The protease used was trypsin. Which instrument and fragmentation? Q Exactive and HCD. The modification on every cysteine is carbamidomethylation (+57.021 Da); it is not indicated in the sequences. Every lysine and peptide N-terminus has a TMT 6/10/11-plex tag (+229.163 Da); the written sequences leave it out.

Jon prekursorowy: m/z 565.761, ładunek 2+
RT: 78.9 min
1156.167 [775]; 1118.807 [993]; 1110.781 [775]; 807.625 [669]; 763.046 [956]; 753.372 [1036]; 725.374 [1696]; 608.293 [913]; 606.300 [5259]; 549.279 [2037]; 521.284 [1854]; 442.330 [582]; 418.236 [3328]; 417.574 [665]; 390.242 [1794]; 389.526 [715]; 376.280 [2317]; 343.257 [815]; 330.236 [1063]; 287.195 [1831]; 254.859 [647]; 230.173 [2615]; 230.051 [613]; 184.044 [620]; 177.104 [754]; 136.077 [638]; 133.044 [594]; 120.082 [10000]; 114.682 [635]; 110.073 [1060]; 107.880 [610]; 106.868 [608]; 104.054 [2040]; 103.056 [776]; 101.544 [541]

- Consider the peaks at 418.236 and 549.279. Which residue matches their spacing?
  Observed difference: 131.043. Matching residue: methionine (M). Residue mass: 131.040.

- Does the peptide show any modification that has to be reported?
  No reportable modification.

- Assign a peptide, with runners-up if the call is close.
  GMMGFNNM 0.95

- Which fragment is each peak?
  104.054 is M immonium; 120.082 is F immonium; 230.173 is whole tag; 287.195 is b1; 390.242 is a2; 418.236 is b2; 521.284 is a3; 549.279 is b3; 606.300 is b4; 725.374 is a5; 753.372 is b5

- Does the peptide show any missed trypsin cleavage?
  No site was missed.

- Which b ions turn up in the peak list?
  b1, b2, b3, b4 and b5.

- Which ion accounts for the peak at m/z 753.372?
  The annotation at m/z 753.372 is b5, which stands for the first 5 residues (GMMGF), charge 1+.